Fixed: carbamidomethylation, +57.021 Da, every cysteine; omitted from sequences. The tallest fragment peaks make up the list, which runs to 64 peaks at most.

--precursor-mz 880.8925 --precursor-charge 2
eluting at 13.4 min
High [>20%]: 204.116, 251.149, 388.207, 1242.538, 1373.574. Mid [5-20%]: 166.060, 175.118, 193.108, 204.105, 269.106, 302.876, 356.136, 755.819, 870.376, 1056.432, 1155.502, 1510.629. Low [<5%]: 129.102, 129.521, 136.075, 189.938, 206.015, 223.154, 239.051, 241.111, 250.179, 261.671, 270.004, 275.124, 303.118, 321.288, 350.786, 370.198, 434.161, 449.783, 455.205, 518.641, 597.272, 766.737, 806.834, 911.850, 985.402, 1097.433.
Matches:
  LHHMSVADSGEYVCR (99%)
Mods: only the fixed ones
Share of listed intensity explained: 55%
Protein: Basement membrane-specific heparan sulfate proteoglycan core protein (Hspg2, Q05793)
Organism: Mus musculus
Neutral mass: 1759.770 Da
Order taken from the database: L1-H2, S9-E11, Y12-C14
Matched peaks: 1242.538 y11; 1373.574 y12; 251.149 b2; 388.207 b3; 755.819 y13^2+; 1056.432 y9; 870.376 y7; 269.106 int(HM); 1510.629 y13; 1155.502 y10; 175.118 y1; 356.136 int(HMS); 370.198 b3-18; 985.402 y8; 136.075 Imm-Y; 241.111 int(HM-28); 455.205 int(HMSV); 597.272 y4; 223.154 a2; 275.124 int(HH)

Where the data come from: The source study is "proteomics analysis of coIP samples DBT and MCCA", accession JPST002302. The sample comes from Mus musculus. Conditions of this sample: genotype: wild type; treatment: anti-DBT antibody pull-down. Peptides were generated by digestion with trypsin. MS/MS on Q Exactive, fragmentation by HCD.